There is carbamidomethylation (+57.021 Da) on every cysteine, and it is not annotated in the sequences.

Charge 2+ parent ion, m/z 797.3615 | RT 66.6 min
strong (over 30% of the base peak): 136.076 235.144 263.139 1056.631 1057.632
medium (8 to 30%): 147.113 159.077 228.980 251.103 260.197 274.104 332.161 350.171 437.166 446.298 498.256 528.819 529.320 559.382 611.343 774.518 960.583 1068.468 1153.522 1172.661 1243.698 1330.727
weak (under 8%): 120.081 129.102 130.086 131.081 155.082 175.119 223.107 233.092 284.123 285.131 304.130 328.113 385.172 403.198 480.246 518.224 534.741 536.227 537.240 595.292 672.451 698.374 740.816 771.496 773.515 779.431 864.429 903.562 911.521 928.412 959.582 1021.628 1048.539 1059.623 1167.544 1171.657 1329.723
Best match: IPDDPQSWWYMR (very likely, 90%)
PTMs: none
Precursor error: +0.2 ppm
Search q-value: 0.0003
Stretches of unproven order: P2-D4, P5-Q6, S7-M11
Peaks accounted for: y1 (175.119) | y6 (928.412) | y8 (1153.522) | y11^2 (740.816) | immonium Y (136.076)

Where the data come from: Sample conditions: organism: Metallosphaera javensis; material: whole cells; treatment: none (host monoculture). Digestion of the proteins employed trypsin. MS2 spectra: HCD, acquired on Orbitrap Exploris 480.